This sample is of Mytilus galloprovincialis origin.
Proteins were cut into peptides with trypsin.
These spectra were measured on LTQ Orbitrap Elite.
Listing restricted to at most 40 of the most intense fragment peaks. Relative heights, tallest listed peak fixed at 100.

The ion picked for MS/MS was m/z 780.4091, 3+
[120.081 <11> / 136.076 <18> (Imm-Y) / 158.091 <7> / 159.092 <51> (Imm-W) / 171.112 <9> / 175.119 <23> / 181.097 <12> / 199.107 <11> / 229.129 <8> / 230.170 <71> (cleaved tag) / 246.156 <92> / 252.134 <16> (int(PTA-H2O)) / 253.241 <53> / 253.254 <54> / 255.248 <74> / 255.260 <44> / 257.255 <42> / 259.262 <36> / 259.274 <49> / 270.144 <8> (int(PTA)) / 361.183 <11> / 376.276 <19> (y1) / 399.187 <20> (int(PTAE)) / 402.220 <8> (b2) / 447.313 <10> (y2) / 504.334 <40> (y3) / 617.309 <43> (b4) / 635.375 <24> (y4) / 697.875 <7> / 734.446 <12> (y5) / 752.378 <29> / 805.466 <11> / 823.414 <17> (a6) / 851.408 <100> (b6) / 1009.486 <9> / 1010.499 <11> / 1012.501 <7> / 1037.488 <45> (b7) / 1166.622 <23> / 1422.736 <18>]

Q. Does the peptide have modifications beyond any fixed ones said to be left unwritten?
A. Yes. To report: a TMT 6/10/11-plex tag on the N-terminus and a TMT 6/10/11-plex tag on K18.

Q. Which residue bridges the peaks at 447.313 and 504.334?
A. Spacing 57.021 -> glycine (G), residue mass 57.021.

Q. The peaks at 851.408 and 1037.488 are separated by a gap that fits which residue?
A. Spacing 186.080 -> tryptophan (W), residue mass 186.079.

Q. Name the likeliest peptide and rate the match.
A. (tmt)-GDTNYAWPTAEVAVMGAK(tmt) [99%]

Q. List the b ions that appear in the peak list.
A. b2, b4, b6 and b7.

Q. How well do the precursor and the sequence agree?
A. Taking 780.4084 as the calculated m/z, the error equals +0.9 ppm.